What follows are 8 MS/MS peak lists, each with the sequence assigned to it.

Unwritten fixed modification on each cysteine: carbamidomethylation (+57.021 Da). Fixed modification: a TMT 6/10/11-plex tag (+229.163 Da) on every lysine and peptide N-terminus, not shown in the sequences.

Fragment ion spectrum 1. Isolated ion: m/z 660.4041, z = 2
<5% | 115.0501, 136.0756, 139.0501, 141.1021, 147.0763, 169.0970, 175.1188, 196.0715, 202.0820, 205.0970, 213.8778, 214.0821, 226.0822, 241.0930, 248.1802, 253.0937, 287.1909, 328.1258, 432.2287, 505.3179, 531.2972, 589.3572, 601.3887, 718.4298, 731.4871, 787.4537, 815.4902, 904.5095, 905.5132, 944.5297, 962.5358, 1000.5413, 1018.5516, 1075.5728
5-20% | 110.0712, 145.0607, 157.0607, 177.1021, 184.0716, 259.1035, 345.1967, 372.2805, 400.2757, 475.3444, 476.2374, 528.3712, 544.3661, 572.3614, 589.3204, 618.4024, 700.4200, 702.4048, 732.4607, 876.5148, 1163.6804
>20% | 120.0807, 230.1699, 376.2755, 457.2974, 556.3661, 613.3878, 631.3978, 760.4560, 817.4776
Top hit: DMIILEK
Confidence in the match: confident
Precursor mass error: +0.0 ppm; Species: Homo sapiens
Fragment assignments: tag ion (230.1699) | b1 (345.1967) | y1 (376.2755) | b2 (476.2374) | y2 (505.3179) | b3 (589.3204) | y3 (618.4024) | b4 (702.4048) | y4 (731.4871) | b5 (815.4902) | b6 (944.5297)

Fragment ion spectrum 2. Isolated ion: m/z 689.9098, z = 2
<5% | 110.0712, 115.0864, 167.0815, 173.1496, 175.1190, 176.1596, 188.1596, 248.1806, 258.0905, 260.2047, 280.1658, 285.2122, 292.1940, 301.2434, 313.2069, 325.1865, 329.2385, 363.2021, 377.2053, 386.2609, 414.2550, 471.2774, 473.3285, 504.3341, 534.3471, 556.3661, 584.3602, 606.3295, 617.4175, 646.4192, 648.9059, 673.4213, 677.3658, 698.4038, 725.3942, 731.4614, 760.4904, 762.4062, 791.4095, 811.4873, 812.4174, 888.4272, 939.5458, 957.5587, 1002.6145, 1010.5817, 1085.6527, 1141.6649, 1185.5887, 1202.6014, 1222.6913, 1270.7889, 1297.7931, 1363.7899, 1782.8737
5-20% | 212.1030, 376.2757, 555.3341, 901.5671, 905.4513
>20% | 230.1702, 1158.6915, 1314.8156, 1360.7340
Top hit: M[+15.9949]TGLNLQK
Confidence in the match: fairly confident
Precursor mass error: -0.4 ppm; Species: Homo sapiens
Fragment assignments: tag ion (230.1702) | y1 (376.2757) | b1 (377.2053) | b2-CH4SO (414.2550) | b3-CH4SO (471.2774) | y2 (504.3341) | b4-CH4SO (584.3602) | y3 (617.4175) | b5-CH4SO (698.4038) | y4 (731.4614) | b5 (762.4062) | b6-CH4SO (811.4873) | y6 (901.5671) | b7-CH4SO (939.5458) | y7 (1002.6145)

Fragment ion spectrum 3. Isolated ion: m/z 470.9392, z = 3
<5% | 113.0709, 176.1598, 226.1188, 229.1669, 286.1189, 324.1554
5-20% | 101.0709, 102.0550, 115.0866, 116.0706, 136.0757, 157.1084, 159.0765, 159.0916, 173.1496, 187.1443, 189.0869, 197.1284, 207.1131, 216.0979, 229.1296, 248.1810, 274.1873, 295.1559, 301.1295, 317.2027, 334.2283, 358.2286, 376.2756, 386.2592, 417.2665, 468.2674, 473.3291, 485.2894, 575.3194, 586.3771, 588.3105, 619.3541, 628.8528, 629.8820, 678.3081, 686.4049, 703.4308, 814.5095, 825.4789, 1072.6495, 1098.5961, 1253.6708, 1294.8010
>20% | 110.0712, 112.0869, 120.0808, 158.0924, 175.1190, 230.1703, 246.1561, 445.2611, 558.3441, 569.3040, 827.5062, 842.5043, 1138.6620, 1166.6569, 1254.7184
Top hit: SQLQRPPEAR
Confidence in the match: confident
Precursor mass error: +1.1 ppm; Species: Homo sapiens
Fragment assignments: imm Q (101.0709) | imm E (102.0550) | imm R-NH3 (112.0869) | y1-H2O (157.1084) | y1-NH3 (158.0924) | y1 (175.1190) | y2-NH3 (229.1296) | tag ion (230.1703) | y2 (246.1561) | b1 (317.2027) | int PPE (324.1554) | a2 (417.2665) | b2 (445.2611) | b3 (558.3441) | y5 (569.3040) | b4 (686.4049) | a5 (814.5095) | b5-NH3 (825.4789) | b5 (842.5043)

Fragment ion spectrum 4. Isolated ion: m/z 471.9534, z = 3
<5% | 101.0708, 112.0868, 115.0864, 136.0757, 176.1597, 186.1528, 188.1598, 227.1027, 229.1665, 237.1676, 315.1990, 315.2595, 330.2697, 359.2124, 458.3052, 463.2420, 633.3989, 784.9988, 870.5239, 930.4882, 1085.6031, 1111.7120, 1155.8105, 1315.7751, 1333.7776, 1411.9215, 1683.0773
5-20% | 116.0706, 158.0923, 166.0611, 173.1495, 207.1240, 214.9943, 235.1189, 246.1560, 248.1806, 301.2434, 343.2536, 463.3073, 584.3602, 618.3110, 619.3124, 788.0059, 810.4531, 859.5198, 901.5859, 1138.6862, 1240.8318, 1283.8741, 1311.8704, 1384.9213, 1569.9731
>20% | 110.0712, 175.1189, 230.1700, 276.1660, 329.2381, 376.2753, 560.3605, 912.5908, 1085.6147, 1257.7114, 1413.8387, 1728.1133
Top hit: VPEKPETR
Confidence in the match: confident
Precursor mass error: -0.7 ppm; Species: Homo sapiens
Fragment assignments: imm R-NH3 (112.0868) | y1-NH3 (158.0923) | y1 (175.1189) | tag ion (230.1700) | y2 (276.1660) | a1 (301.2434) | b1 (329.2381) | int PEK (584.3602) | int PEKPE (810.4531) | y5 (859.5198) | b4 (912.5908) | y7 (1085.6147) | b6 (1138.6862) | prec (1413.8387)

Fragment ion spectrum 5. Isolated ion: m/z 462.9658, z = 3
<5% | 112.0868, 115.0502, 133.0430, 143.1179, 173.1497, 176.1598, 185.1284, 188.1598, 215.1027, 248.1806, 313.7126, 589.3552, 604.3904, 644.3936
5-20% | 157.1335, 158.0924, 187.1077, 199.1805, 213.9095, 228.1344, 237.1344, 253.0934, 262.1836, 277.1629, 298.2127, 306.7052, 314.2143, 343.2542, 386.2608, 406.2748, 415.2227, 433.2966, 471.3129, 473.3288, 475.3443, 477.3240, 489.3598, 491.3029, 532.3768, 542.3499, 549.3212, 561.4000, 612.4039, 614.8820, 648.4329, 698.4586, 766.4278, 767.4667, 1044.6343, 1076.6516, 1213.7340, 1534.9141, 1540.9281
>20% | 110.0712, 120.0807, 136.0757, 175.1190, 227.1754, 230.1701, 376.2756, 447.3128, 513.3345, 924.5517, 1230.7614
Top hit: LQAIAEKR
Confidence in the match: fairly confident
Precursor mass error: -0.3 ppm
Fragment assignments: imm R-NH3 (112.0868) | y1-NH3 (158.0924) | y1 (175.1190) | tag ion (230.1701) | b1 (343.2542) | b2 (471.3129) | y2 (532.3768) | b3 (542.3499) | y3-NH3 (644.3936) | y7 (1044.6343)

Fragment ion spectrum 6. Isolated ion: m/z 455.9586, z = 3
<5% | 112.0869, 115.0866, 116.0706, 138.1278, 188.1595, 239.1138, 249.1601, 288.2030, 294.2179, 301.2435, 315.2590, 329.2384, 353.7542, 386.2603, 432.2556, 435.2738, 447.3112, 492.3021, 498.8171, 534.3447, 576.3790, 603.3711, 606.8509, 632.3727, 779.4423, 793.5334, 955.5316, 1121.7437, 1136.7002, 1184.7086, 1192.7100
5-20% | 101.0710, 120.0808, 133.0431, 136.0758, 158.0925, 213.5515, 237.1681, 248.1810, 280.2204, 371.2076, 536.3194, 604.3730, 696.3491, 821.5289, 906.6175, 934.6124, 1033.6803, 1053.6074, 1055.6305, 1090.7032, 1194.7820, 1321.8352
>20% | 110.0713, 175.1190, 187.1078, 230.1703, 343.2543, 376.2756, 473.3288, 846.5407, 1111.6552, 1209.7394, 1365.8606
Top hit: KFSIVGTR
Confidence in the match: fairly confident
Precursor mass error: -0.4 ppm; Species: Homo sapiens
Fragment assignments: imm R-NH3 (112.0869) | imm F (120.0808) | y1-NH3 (158.0925) | y1 (175.1190) | tag ion (230.1703) | b1++ (294.2179) | y4 (432.2556) | y6 (632.3727) | y7 (779.4423) | a3 (793.5334) | b3 (821.5289) | a4 (906.6175) | b4 (934.6124) | b5 (1033.6803) | b6 (1090.7032) | prec (1365.8606)

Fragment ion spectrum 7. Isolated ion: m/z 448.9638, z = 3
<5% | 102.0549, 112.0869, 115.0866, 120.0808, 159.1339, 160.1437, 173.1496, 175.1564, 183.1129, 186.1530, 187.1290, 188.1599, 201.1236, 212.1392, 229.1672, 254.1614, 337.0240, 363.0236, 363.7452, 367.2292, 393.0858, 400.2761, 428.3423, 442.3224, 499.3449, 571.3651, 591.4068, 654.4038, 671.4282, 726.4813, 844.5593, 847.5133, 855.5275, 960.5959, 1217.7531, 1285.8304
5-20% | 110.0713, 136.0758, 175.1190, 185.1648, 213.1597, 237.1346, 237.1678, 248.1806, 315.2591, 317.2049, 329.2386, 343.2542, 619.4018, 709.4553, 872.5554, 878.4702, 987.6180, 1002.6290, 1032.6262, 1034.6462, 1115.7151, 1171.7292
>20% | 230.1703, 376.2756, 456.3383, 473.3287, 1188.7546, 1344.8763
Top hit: ILYPRPK
Confidence in the match: fairly confident
Precursor mass error: +0.1 ppm; Species: Homo sapiens
Fragment assignments: imm R-NH3 (112.0869) | imm Y (136.0758) | tag ion (230.1703) | y2++ (237.1678) | a1 (315.2591) | b1 (343.2542) | y4++ (363.7452) | y1 (376.2756) | a2 (428.3423) | b2 (456.3383) | y2 (473.3287) | a3 (591.4068) | b3 (619.4018) | y4-NH3 (709.4553) | y4 (726.4813) | a5 (844.5593) | b5-NH3 (855.5275) | b5 (872.5554) | y6 (1002.6290) | prec (1344.8763)

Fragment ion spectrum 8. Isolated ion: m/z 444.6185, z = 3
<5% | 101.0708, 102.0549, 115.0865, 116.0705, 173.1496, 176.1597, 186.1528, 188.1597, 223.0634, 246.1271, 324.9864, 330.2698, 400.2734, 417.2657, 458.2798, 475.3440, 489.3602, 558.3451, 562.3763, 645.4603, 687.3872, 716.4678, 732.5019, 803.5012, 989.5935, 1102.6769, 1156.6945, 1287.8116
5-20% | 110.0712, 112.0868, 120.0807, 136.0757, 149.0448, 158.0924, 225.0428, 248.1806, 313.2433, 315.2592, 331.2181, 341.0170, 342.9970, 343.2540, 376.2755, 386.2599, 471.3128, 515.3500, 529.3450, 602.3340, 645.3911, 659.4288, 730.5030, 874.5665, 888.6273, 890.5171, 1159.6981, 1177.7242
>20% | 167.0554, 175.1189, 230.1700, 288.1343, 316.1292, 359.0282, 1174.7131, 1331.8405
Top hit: LDSGVVKR
Confidence in the match: fairly confident
Precursor mass error: -0.1 ppm
Fragment assignments: imm R-NH3 (112.0868) | y1-NH3 (158.0924) | y1 (175.1189) | tag ion (230.1700) | a1 (315.2592) | b1 (343.2540) | b2 (458.2798) | y2-NH3 (515.3500) | b4 (602.3340) | y6 (874.5665) | y7 (989.5935) | prec (1331.8405)

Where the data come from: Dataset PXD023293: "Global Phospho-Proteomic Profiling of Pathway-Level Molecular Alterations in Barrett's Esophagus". The sample was obtained from Homo sapiens. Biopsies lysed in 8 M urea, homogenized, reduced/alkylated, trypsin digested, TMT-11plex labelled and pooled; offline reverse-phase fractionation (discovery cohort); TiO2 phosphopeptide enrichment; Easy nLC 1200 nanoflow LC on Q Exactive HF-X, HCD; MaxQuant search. Protein digestion was performed with trypsin. Measurements were performed with Q Exactive HF-X as the instrument. Multiply charged fragments may be listed at their singly charged m/z, since the data were charge-deconvoluted.